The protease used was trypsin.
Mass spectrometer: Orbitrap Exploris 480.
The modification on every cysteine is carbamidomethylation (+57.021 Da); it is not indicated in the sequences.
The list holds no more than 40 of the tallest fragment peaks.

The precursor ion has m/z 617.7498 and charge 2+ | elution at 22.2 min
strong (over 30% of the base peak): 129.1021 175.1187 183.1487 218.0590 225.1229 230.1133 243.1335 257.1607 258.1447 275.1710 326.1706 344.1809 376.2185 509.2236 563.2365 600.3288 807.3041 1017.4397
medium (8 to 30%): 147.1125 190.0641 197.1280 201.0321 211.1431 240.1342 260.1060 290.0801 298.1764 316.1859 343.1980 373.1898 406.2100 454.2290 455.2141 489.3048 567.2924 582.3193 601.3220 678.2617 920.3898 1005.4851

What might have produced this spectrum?
GCPLEDGCGNR (0.99)

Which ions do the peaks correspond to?
175.1187	y1
190.0641	a2
218.0590	b2
455.2141	PLED internal
509.2236	y9^2
563.2365	y5
678.2617	y6
807.3041	y7
920.3898	y8
1017.4397	y9

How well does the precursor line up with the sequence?
That is an error of -1.3 ppm, since the calculated m/z is 617.7506.

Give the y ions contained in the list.
y1, y5, y6, y7, y8 and y9.

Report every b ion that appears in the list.
b2.